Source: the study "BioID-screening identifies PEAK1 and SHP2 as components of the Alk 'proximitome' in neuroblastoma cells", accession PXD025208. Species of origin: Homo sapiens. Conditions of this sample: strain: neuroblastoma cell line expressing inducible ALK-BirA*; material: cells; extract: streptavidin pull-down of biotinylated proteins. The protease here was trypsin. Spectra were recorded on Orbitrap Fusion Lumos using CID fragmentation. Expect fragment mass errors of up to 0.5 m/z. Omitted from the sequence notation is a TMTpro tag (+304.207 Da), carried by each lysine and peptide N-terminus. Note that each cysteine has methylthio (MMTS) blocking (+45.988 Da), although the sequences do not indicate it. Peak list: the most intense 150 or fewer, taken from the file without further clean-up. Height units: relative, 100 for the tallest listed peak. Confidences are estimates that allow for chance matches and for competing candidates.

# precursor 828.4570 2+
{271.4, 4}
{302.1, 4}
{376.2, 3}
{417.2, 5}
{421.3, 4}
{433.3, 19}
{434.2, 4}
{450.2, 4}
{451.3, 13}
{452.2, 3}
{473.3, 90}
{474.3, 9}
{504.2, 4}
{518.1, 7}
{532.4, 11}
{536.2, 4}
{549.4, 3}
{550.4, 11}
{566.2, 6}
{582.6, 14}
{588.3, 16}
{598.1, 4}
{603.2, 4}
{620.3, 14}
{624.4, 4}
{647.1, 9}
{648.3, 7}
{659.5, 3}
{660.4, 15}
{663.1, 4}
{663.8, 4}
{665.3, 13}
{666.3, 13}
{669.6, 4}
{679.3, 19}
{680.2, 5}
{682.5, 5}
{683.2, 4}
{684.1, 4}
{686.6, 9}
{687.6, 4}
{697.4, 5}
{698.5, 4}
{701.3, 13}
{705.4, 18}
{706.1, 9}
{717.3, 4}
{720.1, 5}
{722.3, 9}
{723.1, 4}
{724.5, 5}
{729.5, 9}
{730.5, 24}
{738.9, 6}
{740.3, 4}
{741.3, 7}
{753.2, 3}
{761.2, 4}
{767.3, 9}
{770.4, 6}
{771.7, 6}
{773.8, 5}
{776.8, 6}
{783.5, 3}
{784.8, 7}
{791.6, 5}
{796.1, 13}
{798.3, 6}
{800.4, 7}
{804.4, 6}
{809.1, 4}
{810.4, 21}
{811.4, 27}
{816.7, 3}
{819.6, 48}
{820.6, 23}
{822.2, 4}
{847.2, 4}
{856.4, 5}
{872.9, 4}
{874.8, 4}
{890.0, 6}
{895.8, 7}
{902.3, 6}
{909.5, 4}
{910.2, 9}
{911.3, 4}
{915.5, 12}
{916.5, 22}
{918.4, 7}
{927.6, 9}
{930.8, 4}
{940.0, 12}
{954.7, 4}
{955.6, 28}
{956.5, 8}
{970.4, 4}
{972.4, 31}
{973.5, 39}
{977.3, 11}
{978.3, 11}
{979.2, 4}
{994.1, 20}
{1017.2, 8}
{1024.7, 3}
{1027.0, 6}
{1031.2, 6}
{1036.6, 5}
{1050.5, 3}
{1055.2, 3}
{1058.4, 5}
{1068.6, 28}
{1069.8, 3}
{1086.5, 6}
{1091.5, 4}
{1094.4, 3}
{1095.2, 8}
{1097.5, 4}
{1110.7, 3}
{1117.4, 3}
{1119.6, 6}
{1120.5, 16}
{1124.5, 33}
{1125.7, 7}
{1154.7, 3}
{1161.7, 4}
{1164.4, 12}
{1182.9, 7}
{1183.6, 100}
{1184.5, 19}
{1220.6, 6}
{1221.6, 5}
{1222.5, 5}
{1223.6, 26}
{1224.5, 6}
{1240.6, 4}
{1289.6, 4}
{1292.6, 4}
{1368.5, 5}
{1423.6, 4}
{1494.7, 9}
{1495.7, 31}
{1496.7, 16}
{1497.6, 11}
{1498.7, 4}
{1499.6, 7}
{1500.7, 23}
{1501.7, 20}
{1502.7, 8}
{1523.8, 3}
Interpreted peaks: 451.3 is y1, 588.3 is y2, 701.3 is y3, 1091.5 is y6, 679.3 is b3, 955.6 is b5, 1068.6 is b6, 433.3 is y1-H2O, 1050.5 is b6-H2O, 819.6 is precursor-H2O++, 452.2 is y1 M+1, 680.2 is b3 M+1, 956.5 is b5 M+1
Sequence: EMNEFIHK
Conf.: high
Mods: only the fixed ones | Molecular formula: C62[13C]14H120N14[15N]4O20S | Cleavages seen: 5 of 7 | From protein: Arginine/serine-rich protein PNISR (PNISR, Q8TF01)